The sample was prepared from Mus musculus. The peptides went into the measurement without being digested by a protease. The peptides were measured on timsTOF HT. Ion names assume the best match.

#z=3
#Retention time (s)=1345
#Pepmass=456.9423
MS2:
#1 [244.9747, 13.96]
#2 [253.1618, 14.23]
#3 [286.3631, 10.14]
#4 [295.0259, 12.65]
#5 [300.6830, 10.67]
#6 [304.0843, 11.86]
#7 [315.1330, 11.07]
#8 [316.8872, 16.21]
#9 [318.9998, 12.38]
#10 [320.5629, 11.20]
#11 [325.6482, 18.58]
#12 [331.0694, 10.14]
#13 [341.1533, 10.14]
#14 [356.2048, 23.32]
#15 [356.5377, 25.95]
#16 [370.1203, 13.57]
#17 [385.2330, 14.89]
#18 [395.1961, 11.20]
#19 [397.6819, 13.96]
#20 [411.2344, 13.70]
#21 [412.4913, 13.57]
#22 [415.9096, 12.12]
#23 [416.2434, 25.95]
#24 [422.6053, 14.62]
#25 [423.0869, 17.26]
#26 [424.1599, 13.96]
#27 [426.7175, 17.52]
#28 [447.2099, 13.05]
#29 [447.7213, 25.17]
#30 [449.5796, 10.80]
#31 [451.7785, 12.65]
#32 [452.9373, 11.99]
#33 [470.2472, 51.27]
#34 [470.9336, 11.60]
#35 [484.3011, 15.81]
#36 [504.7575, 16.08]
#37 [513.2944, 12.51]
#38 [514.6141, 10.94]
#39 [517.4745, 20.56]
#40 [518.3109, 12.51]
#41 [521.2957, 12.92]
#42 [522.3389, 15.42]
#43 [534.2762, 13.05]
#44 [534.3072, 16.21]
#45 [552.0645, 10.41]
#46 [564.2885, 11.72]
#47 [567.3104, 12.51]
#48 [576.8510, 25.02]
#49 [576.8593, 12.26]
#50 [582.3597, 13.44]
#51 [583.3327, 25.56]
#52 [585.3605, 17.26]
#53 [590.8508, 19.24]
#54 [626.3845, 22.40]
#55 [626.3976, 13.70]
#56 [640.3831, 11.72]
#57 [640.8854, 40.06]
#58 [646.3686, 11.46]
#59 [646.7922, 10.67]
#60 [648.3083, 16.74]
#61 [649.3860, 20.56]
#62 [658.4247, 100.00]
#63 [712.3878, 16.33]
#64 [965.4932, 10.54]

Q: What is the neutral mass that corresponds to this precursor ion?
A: With 1.00728 as the proton mass, (m/z − 1.00728) × 3 = 1367.805 Da.

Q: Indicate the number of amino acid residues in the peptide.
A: The peptide is 12 residues long.

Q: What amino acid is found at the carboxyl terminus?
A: A, that is, alanine.

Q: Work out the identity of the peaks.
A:
356.2048: b3
385.2330: y7-NH3++
470.2472: b4
534.3072: b9++
576.8510: y10-NH3++
583.3327: b5
585.3605: y10++
590.8508: b10++
640.3831: b11++
649.3860: y11++
658.4247: y6

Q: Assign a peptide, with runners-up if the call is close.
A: AQRNLQSLRLVA [0.99]

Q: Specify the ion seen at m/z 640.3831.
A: m/z 640.3831 = b11++; the first 11 residues (AQRNLQSLRLV), charge 2+.

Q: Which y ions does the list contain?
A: y6, y10 and y11.

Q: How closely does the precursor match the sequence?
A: The error is +3.9 ppm, given a calculated m/z of 456.9405.

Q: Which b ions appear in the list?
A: b3, b4, b5, b9, b10 and b11.